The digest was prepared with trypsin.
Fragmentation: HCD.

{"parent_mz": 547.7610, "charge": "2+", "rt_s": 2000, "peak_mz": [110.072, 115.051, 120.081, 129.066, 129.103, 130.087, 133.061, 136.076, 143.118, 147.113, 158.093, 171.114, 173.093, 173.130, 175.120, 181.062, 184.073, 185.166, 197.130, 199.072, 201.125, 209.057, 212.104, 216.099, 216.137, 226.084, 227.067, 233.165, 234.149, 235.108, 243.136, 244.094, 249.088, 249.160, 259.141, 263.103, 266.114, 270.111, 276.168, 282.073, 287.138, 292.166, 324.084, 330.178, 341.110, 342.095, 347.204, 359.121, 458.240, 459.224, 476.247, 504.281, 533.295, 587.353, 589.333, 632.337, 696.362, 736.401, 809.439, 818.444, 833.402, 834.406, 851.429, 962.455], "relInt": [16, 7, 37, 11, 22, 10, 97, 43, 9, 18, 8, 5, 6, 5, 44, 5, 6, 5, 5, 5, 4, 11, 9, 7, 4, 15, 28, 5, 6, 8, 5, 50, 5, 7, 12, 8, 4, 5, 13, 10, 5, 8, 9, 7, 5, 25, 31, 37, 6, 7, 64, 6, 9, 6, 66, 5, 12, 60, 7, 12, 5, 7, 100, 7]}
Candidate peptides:
* DQDFIEATR, probability 99%
Chemical formula: C46H71N13O18; Calculated monoisotopic mass: 1093.5040 Da; Matched intensity: 61%; Backbone bonds with an ion: 7 of 8; Observed mass: 1093.507 Da; Residues whose order the peaks leave open: D1-Q2
Matched peaks:
175.120  y1+
276.168  y2+
347.204  y3+
476.247  y4+
589.333  y5+
736.401  y6+
851.429  y7+
244.094  b2+
359.121  b3+
158.093  y1-NH3+
259.141  y2-NH3+
330.178  y3-NH3+
458.240  y4-H2O+
459.224  y4-NH3+
834.406  y7-NH3+
962.455  y8-NH3+
226.084  b2-H2O+
227.067  b2-NH3+
341.110  b3-H2O+
342.095  b3-NH3+
216.099  a2+
173.093  internal AT
235.108  internal DF-CO
243.136  internal IE
263.103  internal DF
120.081  F immonium